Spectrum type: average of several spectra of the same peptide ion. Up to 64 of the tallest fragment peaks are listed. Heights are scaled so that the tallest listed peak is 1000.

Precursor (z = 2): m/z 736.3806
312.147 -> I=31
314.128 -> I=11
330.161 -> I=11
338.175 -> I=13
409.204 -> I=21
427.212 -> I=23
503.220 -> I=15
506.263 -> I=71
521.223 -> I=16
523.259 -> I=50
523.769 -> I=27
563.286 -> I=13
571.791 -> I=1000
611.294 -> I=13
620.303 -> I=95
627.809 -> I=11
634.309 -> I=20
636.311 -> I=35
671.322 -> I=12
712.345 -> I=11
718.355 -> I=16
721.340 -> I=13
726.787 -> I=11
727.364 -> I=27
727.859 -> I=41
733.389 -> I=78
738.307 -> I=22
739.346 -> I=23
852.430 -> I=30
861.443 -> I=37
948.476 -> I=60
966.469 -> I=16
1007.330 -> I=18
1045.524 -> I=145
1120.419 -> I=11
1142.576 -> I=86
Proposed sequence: LSEPPSQINPAYR (confidence 99%)
Formula: C65H102N18O21 | Matched intensity: 92%
Marked peaks: y2 = 338.175, y4 = 506.263, y5 = 620.303, y6 = 733.389, y7 = 861.443, y8 = 948.476, y9 = 1045.524, y9^2+ = 523.259, y10 = 1142.576, y10^2+ = 571.791, y11^2+ = 636.311, b3 = 330.161, b4 = 427.212, b6 = 611.294, b7 = 739.346, b8 = 852.430, b9 = 966.469, y10-NH3^2+ = 563.286, y12-NH3^2+ = 671.322, b3-H2O = 312.147, b7-H2O = 721.340, prec-H2O^2+ = 727.364, prec-NH3^2+ = 727.859, int SEP = 314.128, y9^2+ isotope = 523.769

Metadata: Source organism: Zea mays. Fragmentation technique: CID.